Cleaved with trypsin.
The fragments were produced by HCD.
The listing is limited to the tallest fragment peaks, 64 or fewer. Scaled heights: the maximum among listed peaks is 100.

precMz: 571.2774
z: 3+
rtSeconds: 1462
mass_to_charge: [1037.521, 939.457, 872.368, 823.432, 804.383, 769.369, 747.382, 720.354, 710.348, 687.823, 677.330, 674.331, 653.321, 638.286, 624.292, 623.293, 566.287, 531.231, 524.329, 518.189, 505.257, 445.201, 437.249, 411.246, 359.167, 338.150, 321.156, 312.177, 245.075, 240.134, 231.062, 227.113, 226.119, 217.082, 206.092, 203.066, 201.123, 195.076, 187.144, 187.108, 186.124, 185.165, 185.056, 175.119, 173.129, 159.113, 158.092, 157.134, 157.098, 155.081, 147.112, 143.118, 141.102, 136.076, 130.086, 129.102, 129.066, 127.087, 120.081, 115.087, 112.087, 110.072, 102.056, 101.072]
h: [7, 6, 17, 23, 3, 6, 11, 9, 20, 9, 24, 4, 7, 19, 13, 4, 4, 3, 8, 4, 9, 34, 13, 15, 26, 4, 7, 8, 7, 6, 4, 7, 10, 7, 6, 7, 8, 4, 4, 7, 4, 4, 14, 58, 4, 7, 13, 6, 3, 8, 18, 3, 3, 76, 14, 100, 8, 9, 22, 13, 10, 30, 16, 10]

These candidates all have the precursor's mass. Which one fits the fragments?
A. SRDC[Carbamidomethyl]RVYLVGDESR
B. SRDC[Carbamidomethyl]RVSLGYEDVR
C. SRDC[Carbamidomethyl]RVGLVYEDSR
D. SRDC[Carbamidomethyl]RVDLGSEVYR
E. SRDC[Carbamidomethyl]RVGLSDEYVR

D.

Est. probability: 0.99
Peak labels: 102.06 immonium E; 112.09 immonium R-NH3; 136.08 immonium Y; 158.09 y1-NH3; 175.12 y1; 217.08 int. SE; 227.11 b2-NH3; 321.16 y2-NH3; 338.15 b5²⁺; 359.17 b3; 437.25 y3; 445.20 b7²⁺; 531.23 int. DC[Carbamidomethyl]RV; 566.29 y4; 638.29 b11²⁺; 653.32 y5; 677.33 y11²⁺; 687.82 b12²⁺; 710.35 y6; 769.37 b13²⁺; 804.38 y13-NH3²⁺; 823.43 y7; 872.37 b7-NH3; 1037.52 y9